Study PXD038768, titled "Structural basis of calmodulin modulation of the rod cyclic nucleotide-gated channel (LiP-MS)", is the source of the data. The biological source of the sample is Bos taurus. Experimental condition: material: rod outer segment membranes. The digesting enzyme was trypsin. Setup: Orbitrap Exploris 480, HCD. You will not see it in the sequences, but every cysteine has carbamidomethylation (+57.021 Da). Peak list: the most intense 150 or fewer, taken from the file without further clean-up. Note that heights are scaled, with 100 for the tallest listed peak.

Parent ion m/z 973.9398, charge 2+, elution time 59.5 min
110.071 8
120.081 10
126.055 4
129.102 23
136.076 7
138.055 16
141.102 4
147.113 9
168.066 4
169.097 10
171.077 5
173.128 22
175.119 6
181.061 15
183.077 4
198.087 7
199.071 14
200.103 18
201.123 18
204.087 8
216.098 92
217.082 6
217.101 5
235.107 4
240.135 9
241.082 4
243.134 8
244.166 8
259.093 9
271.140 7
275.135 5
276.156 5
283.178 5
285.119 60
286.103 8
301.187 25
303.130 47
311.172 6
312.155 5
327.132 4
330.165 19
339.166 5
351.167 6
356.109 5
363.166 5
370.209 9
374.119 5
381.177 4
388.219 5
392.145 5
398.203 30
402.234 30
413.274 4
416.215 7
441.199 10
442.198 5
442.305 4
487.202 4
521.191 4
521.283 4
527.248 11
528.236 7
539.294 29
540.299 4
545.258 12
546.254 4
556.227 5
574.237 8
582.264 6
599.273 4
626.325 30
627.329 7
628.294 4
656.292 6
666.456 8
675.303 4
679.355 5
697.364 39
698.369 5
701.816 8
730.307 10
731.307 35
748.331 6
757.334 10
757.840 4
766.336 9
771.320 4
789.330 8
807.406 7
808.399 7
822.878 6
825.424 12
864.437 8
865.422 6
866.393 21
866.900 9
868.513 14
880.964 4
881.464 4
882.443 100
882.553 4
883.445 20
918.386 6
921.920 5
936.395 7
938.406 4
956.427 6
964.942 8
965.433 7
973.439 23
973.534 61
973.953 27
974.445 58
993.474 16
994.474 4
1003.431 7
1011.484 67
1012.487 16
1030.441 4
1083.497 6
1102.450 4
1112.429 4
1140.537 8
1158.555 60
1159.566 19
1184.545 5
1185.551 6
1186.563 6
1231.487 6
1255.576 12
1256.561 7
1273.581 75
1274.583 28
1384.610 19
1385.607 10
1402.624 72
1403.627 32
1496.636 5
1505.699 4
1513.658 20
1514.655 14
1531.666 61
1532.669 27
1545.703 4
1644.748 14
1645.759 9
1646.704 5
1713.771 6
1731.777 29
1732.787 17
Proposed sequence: SQSLEEDFEGQASHTGPK, probability 0.99
Modified residues: none; Monoisotopic mass: 1945.8654 Da; Share of listed intensity explained: 74%; Bonds covered: 16 of 17; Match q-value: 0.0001; From protein: Phosducin (PDC, P19632); Location: 6-23; Observed mass: 1945.865 Da
Peak labels:
* 882.443 = y9
* 216.098 = b2
* 1273.581 = y12
* 1402.624 = y13
* 1011.484 = y10
* 1531.666 = y14
* 285.119 = b3-18
* 1158.555 = y11
* 303.130 = b3
* 697.364 = y7
* 1403.627 = y13 isotope
* 626.325 = y6
* 402.234 = y4
* 398.203 = b4-18
* 1731.777 = y16
* 539.294 = y5
* 1274.583 = y12 isotope
* 1532.669 = y14 isotope
* 301.187 = y3
* 129.102 = y1-18
* 173.128 = internal-SL-28
* 866.393 = y16^2+
* 1513.658 = y14-18
* 883.445 = y9 isotope
* 1159.566 = y11 isotope
* 1384.610 = y13-18
* 330.165 = internal-SLE
* 201.123 = internal-SL
* 200.103 = internal-QA
* 1732.787 = y16 isotope
* 993.474 = y10-18
* 1012.487 = y10 isotope
* 1644.748 = y15
* 199.071 = b2-17
* 1514.655 = y14-18 isotope
* 1255.576 = y12-18
* 825.424 = y8
* 545.258 = b5
* 527.248 = b5-18
* 757.334 = y14-18^2+
* 1385.607 = y13-18 isotope
* 120.081 = F immonium
* 147.113 = y1
* 866.900 = y16^2+ isotope
* 766.336 = y14^2+
* 259.093 = internal-EE
* 1645.759 = y15 isotope
* 789.330 = b7
* 701.816 = y13^2+
* 243.134 = internal-LE
* 286.103 = b3-17
* 1140.537 = y11-18
* 244.166 = y2
* 964.942 = prec-18^2+
* 110.071 = H immonium
* 864.437 = y9-18
* 198.087 = b2-18
* 1256.561 = y12-17
* 416.215 = b4
* 627.329 = y6 isotope
* 808.399 = y8-17
* 936.395 = b8
* 807.406 = y8-18
* 822.878 = y15^2+
* 865.422 = y9-17
* 656.292 = b6-18
* 918.386 = b8-18
* 1713.771 = y16-18
* 698.369 = y7 isotope
* 356.109 = internal-EED-18
* 679.355 = y7-18
* 1646.704 = b15
* 392.145 = internal-EDF
* 275.135 = a3
* 217.101 = b2 isotope
* 312.155 = internal-SLE-18
* 388.219 = a4
* 283.178 = y3-18
* 374.119 = internal-EED
* 521.283 = y5-18
* 994.474 = y10-18 isotope
* 771.320 = b7-18
* 487.202 = internal-LEED
* 757.840 = y14-18^2+ isotope
* 628.294 = y12-18^2+
* 241.082 = internal-EE-18
* 540.299 = y5 isotope
* 521.191 = internal-EEDF